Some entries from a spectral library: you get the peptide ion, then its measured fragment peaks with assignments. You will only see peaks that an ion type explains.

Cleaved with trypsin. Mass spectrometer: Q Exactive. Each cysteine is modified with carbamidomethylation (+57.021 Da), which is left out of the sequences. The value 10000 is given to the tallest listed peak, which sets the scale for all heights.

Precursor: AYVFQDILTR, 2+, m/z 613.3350
MZ: 101.072 ab: 446 label: imm. Q
MZ: 112.088 ab: 230 label: imm. R-NH3
MZ: 120.082 ab: 3152 label: imm. F
MZ: 136.076 ab: 8662 label: imm. Y
MZ: 158.093 ab: 327 label: y1-NH3
MZ: 175.120 ab: 1901 label: y1
MZ: 187.145 ab: 401 label: internal-LT-CO
MZ: 199.181 ab: 240 label: internal-IL-CO
MZ: 201.125 ab: 186 label: internal-DI-CO
MZ: 207.113 ab: 10000 label: a2
MZ: 215.140 ab: 340 label: internal-LT
MZ: 219.150 ab: 1146 label: internal-VF-CO
MZ: 227.176 ab: 210 label: internal-IL
MZ: 229.119 ab: 294 label: internal-DI
MZ: 235.108 ab: 7285 label: b2
MZ: 244.094 ab: 629 label: internal-QD
MZ: 247.145 ab: 327 label: internal-VF
MZ: 259.141 ab: 712 label: y2-NH3
MZ: 263.140 ab: 185 label: internal-YV
MZ: 276.136 ab: 731 label: internal-FQ
MZ: 276.167 ab: 770 label: y2
MZ: 334.177 ab: 803 label: b3
MZ: 342.204 ab: 158 label: internal-DIL
MZ: 357.178 ab: 434 label: internal-QDI
MZ: 372.225 ab: 525 label: y3-NH3
MZ: 389.252 ab: 1087 label: y3
MZ: 391.163 ab: 1504 label: internal-FQD
MZ: 490.232 ab: 408 label: internal-VFQD
MZ: 502.335 ab: 4241 label: y4
MZ: 504.247 ab: 438 label: internal-FQDI
MZ: 600.336 ab: 225 label: y5-NH3
MZ: 617.364 ab: 2852 label: y5
MZ: 727.409 ab: 652 label: y6-H2O
MZ: 728.396 ab: 1127 label: y6-NH3
MZ: 745.419 ab: 4351 label: y6
MZ: 875.467 ab: 324 label: y7-NH3
MZ: 892.493 ab: 8511 label: y7
MZ: 974.535 ab: 115 label: y8-NH3
MZ: 991.562 ab: 3616 label: y8
Reliability: 0.99